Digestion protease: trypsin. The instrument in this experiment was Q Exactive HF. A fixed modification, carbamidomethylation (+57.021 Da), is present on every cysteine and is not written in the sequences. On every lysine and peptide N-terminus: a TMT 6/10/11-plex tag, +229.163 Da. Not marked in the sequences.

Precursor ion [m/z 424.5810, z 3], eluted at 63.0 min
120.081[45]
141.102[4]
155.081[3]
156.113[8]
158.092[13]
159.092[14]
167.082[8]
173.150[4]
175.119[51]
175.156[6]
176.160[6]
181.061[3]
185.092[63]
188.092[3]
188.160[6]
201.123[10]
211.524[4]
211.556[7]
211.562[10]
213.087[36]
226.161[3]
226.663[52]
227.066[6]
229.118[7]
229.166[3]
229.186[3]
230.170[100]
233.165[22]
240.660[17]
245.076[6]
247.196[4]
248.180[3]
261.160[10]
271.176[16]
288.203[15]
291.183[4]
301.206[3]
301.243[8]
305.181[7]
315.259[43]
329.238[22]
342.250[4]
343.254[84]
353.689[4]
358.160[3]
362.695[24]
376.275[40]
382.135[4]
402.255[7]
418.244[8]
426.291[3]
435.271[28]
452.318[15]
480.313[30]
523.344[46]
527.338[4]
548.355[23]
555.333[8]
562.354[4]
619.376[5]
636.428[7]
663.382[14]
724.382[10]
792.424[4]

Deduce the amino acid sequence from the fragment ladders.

Since the precursor at m/z 424.5810 has charge 3+, its neutral mass is 1270.721 Da.

y-ion series, C-terminus onward, starting at 19.018 (water plus a proton):
y1 175.119: +156.101 = R
y2 288.203: +113.084 = L/I
y3 435.271: +147.068 = F
y4 548.355: +113.084 = L/I
y5 663.382: +115.027 = D
y6 792.424: +129.042 = E
End of the y ladder to MH+: 479.30 = a gap consistent with H + L/I, after taking off the terminal +229.16

The b-ion series, read from the N-terminus, with a start of 1.007 (one proton):
b1 343.254: +342.247 = L/I with the terminal +229.16
b2 480.313: +137.059 = H
b4 724.382: +244.069 = a gap consistent with D + E, or M(+15.99) + P

Peptide matched to the spectrum: LHEDIFLR, computed mass 1270.724 Da. The steps do not tell L from I, so the letters chosen there are not shown by the ladders.

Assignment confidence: 99%
Fragment assignments: tag ion 230.170 | b1 343.254 | y1 175.119 | F immonium 120.081 | a1 315.259 | b2 480.313 | y3 435.271 | b4++ 362.695 | y4 548.355 | internal IF-CO 233.165 | b2++ 240.660 | y2-NH3 271.176 | y2 288.203 | a2 452.318 | y5 663.382 | y1-NH3 158.092 | b4 724.382 | internal IF 261.160 | internal DI-CO 201.123 | y3-NH3 418.244 | b3++ 305.181 | internal DI 229.118 | internal ED-H2O 227.066 | internal ED 245.076 | y6 792.424 | b4-H2O++ 353.689 | internal HED 382.135 | internal EDI 358.160